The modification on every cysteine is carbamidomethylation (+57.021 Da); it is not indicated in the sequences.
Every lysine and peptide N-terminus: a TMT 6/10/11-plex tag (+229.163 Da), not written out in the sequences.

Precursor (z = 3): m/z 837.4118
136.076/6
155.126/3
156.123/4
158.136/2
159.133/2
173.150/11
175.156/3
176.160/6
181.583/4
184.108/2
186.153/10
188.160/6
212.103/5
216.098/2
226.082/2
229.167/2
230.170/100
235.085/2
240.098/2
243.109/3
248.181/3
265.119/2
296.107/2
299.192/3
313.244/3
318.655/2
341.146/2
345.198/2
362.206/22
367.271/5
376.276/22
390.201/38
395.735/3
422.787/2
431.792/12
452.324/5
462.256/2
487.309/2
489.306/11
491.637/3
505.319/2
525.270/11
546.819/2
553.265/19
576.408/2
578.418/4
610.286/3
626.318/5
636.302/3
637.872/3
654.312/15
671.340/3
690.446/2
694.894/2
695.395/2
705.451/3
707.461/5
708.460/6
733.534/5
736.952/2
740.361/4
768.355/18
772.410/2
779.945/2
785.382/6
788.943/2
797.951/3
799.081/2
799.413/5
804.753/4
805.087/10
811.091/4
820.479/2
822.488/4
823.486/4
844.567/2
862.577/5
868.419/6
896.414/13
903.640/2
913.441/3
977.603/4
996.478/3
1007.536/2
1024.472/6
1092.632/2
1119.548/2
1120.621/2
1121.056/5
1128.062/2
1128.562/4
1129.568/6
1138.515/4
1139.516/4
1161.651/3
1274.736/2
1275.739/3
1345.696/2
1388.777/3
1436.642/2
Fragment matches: 376.28 (y1 +K), 733.53 (y2 +K), 367.27 (y2 2+), 862.58 (y3 +E), 431.79 (y3 2+), 977.60 (y4 +D), 489.31 (y4 2+), 1092.63 (y5 +D), 546.82 (y5 2+), 390.20 (b1 +C), 553.27 (b2 +Y), 654.31 (b3 +T), 768.36 (b4 +N), 896.41 (b5 +Q), 1024.47 (b6 +Q), 1138.52 (b7 +N), 844.57 (y3-H2O), 422.79 (y3-H2O 2+), 1161.65 (y6-H3PO4), 1274.74 (y7-H3PO4), 637.87 (y7-H3PO4 2+), 1388.78 (y8-H3PO4), 694.89 (y8-H3PO4 2+), 636.30 (b3-H2O), 362.21 (a1), 525.27 (a2), 626.32 (a3), 740.36 (a4), 868.42 (a5), 996.48 (a6), 804.75 (parent-H3PO4 3+), 216.10 (int. TN), 243.11 (int. NQ), 265.12 (int. YT), 487.31 (int. EK), 136.08 (immonium Y), 230.17 (cleaved tag), 695.40 (y8-H3PO4 2+ iso1), 805.09 (parent-H3PO4 3+ iso1), 1139.52 (b7 iso1), 1275.74 (y7-H3PO4 iso1)
Candidate: CYTNQQNLS(+79.97)DDEKK (99%)
PTMs: phosphorylation on S9; Chemical formula: C94[13C]12H172N24[15N]3O38PS; Theoretical neutral mass: 2509.2129 Da; Intensity explained: 66%; Backbone bonds with an ion: 12 of 13; Protein: MCL1 domain-containing protein, putative (PF3D7_1305000, Q8IER6); Organism: Plasmodium falciparum

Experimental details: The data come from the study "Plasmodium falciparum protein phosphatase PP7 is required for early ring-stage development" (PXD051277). Sample organism: Plasmodium falciparum 3D7. Sample details: strain: 3D7 DiCre PP7-HA:loxP; material: schizonts (saponin-lysed parasite pellet); medium: RPMI 1640 with Albumax II in human erythrocytes; extract: SMOAC phosphopeptide enrichment, basic reversed-phase fractionation; tmt channels: vehicle (DMSO) vs rapamycin-induced PP7 disruption, 5 each; fraction: fraction 4. Protease used: trypsin. Mass spectrometer: Orbitrap Eclipse. Fragmentation method: HCD.